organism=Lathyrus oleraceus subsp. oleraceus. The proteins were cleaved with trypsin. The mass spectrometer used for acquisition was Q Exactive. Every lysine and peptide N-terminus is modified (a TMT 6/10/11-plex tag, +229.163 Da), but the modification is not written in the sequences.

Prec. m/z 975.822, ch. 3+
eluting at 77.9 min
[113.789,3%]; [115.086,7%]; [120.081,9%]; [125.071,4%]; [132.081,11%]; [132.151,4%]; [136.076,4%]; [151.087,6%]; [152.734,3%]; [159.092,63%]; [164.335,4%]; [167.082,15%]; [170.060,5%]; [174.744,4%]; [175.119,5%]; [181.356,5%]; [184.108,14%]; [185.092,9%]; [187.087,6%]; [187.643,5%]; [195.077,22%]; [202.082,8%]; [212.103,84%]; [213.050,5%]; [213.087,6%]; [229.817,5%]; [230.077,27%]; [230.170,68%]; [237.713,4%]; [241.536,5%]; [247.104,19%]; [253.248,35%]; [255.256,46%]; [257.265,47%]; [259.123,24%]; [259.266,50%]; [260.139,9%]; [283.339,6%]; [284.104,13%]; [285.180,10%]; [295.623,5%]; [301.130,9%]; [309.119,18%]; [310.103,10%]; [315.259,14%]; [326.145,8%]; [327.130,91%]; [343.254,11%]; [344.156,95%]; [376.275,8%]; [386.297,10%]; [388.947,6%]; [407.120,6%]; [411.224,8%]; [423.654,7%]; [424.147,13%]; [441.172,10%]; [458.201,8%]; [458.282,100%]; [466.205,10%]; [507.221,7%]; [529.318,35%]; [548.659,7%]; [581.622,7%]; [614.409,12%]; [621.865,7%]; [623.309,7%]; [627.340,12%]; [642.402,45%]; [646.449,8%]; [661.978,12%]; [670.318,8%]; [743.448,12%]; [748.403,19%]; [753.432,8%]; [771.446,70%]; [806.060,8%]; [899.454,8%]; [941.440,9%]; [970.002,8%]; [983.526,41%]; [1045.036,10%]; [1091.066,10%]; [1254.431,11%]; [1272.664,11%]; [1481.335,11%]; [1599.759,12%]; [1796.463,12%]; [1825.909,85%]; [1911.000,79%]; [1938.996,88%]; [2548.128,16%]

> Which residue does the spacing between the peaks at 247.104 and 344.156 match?
Delta = 97.052; match: proline (P) (residue mass 97.053).

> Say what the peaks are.
247.104 -> y(2) | 344.156 -> y(3) | 458.201 -> y(4) | 343.254 -> b(1) | 458.282 -> b(2) | 529.318 -> b(3) | 642.402 -> b(4) | 771.446 -> b(5) | 983.526 -> b(7) | 627.340 -> b(9)^2 | 748.403 -> b(11)^2 | 1825.909 -> b(15) | 1938.996 -> b(16) | 970.002 -> b(16)^2 | 1091.066 -> b(18)^2 | 230.077 -> y(2)-NH3 | 326.145 -> y(3)-H2O | 327.130 -> y(3)-NH3 | 441.172 -> y(4)-NH3 | 753.432 -> b(5)-H2O | 315.259 -> a(1) | 614.409 -> a(4) | 743.448 -> a(5) | 1911.000 -> a(16) | 184.108 -> internal NP-CO | 185.092 -> internal PD-CO | 212.103 -> internal NP | 213.087 -> internal PD | 301.130 -> internal WN | 411.224 -> internal ALEP | 159.092 -> immonium W | 230.170 -> tag ion

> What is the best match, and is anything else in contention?
LDALEPDNRIESEGGLIETWNPNN [very high, 99%]

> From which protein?
Legumin A (LEGA, P02857, Pisum sativum), residues 36 to 59 (not unique: other genes encoding it, 3).